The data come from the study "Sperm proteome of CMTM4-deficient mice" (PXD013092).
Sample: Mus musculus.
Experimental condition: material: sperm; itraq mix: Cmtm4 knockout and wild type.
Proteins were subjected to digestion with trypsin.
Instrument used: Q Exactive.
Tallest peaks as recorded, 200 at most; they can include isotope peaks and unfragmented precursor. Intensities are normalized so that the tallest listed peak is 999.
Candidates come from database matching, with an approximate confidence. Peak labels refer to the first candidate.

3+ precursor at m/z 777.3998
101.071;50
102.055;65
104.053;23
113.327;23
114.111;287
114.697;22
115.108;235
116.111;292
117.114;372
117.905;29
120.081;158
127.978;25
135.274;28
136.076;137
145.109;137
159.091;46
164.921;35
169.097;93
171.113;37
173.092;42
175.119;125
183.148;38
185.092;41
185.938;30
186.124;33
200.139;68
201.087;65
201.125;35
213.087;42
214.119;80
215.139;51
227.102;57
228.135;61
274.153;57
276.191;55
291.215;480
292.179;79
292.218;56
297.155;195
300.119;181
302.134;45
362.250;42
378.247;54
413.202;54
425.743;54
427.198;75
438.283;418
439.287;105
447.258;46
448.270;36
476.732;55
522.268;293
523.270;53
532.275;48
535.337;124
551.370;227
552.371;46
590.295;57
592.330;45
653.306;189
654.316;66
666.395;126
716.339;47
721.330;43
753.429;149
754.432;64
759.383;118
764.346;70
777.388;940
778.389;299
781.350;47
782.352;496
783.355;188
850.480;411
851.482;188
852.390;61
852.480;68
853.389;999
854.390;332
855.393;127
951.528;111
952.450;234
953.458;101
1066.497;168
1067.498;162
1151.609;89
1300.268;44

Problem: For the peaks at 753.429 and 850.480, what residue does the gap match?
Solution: The spacing comes out at 97.051. That corresponds to proline (P), residue mass 97.053.

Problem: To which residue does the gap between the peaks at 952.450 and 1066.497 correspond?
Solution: The interval measures 114.047 and matches asparagine (N), residue mass 114.043.

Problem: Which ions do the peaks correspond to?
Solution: 291.215 is y1, 438.283 is y2, 551.370 is y3, 276.191 is y3(2+), 666.395 is y4, 753.429 is y5, 850.480 is y6, 425.743 is y6(2+), 951.528 is y7, 1151.609 is y9, 292.179 is b1, 522.268 is b3, 653.306 is b4, 782.352 is b5, 853.389 is b6, 952.450 is b7, 1066.497 is b8, 532.275 is y8-17(2+), 764.346 is b5-18, 171.113 is AV internal, 173.092 is EA-28 internal, 185.092 is PS internal, 186.124 is VN-28 internal, 200.139 is NI-28 internal, 201.087 is EA internal, 214.119 is VN internal, 228.135 is NI internal, 300.119 is PSD internal, 302.134 is AET internal, 413.202 is PSDL internal, 102.055 is imm(E), 104.053 is imm(M), 120.081 is imm(F), 145.109 is cleaved tag, 114.111 is reporter ion, 115.108 is reporter ion, 116.111 is reporter ion, 117.114 is reporter ion, 292.218 is y1 M+1, 439.287 is y2 M+1, 523.270 is b3 M+1, 552.371 is y3 M+1, 754.432 is y5 M+1, 783.355 is b5 M+1, 851.482 is y6 M+1, 852.480 is y6 M+2, 854.390 is b6 M+1, 855.393 is b6 M+2, 953.458 is b7 M+1, 1067.498 is b8 M+1

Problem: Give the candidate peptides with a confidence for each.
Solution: (itraq4)-FTEMEAVNIAETPSDLFK(itraq4)
Reliability: 0.99